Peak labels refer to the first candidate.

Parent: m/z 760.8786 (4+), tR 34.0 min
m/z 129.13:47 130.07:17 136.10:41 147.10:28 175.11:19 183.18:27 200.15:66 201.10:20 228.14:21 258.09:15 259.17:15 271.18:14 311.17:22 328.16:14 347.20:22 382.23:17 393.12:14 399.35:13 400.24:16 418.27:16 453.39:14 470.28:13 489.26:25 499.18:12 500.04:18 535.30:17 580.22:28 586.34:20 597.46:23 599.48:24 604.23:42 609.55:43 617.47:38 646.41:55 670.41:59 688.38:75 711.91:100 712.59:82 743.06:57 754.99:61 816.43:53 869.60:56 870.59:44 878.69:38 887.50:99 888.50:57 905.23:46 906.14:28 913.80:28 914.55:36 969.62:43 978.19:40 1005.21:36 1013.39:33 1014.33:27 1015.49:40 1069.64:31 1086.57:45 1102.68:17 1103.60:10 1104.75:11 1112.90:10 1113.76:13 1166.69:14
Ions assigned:
147.10,y1
347.20,y3
418.27,y4
489.26,y5
617.47,y6
688.38,y7
816.43,y8
887.50,y9
1015.49,y10
1086.57,y11
228.14,b2
878.69,b15++
978.19,b17++
1013.39,b18++
129.13,y1-H2O
258.09,y2-H2O
400.24,y4-H2O
200.15,a2
888.50,y9 13C
Sequence: QVEEAERLKQSAEEQAQAQAQAQAAAEK (0.98)
Modified residues: none
Chemical formula: C124H206N40O49
Calculated mass: 3039.4857 Da
Precursor mass error: -0.1 ppm
Share of listed intensity explained: 36%
Protein: Plectin (Plec, Q9QXS1)
Position in protein: 2255-2282

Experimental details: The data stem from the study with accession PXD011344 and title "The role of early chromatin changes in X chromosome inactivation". Sample origin: Mus musculus. Sample conditions: strain: TX1072 female embryonic stem cell line or derived clone; material: embryonic stem cell nuclear extract; extract: anti-FLAG immunoprecipitation, on-bead digest. Digestion was done with trypsin. Recorded with HCD fragmentation (instrument: Orbitrap Fusion). Low-resolution MS/MS; allow 0.5 m/z on fragment masses.